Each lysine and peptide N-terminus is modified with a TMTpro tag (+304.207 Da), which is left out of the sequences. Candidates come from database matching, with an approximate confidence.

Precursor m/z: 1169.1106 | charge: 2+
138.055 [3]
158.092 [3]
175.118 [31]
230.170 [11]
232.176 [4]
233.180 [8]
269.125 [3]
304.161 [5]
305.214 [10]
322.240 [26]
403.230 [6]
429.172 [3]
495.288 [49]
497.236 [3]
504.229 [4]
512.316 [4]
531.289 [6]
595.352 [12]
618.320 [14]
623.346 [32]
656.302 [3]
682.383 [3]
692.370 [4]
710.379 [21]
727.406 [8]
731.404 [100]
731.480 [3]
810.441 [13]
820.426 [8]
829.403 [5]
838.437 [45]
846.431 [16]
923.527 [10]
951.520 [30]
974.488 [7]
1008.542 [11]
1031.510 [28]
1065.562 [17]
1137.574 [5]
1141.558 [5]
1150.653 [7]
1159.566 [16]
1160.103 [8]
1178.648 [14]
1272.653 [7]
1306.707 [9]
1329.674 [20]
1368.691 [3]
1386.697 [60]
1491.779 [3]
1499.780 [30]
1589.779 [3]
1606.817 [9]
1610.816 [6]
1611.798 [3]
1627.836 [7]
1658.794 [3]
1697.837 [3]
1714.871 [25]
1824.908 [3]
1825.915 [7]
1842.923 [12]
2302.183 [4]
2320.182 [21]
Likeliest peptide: W[+3.9949]QSQLGGLQGQDLSQVER [0.90]
PTMs: oxidation to kynurenine on W1; Mass error: +0.9 ppm; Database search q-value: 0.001; Protein's organism: Mus musculus; Measured neutral mass: 2336.207 Da; Order not fixed by the main ion series: none
Interpreted peaks: {"158.092": "y1-NH3", "175.118": "y1", "304.161": "y2", "305.214": "tag ion", "403.230": "y3", "429.172": "internal QGQD", "495.288": "b1", "531.289": "y4", "595.352": "a2", "618.320": "y5", "623.346": "b2", "682.383": "a3", "692.370": "b3-H2O", "710.379": "b3", "731.404": "y6", "810.441": "a4", "820.426": "b4-H2O", "829.403": "y7-NH3", "838.437": "b4", "846.431": "y7", "923.527": "a5", "951.520": "b5", "974.488": "y8", "1008.542": "b6", "1031.510": "y9", "1065.562": "b7", "1141.558": "y10-H2O", "1150.653": "a8", "1159.566": "y10", "1160.103": "parent-H2O++", "1178.648": "b8", "1272.653": "y11", "1306.707": "b9", "1329.674": "y12", "1368.691": "y13-H2O", "1386.697": "y13", "1491.779": "b11", "1499.780": "y14", "1589.779": "b12-NH3", "1606.817": "b12", "1610.816": "y15-NH3", "1627.836": "y15", "1697.837": "y16-NH3", "1714.871": "y16", "1824.908": "y17-H2O", "1825.915": "y17-NH3", "1842.923": "y17"}

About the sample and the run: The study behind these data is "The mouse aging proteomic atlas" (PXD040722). The specimen is from Mus musculus. Sample conditions: strain: C57BL/6J; genotype: wild type; mixed in run: ages 6, 15, 24 and 30 months. Enzymatic digestion was performed using trypsin. The data come from Orbitrap Fusion Lumos.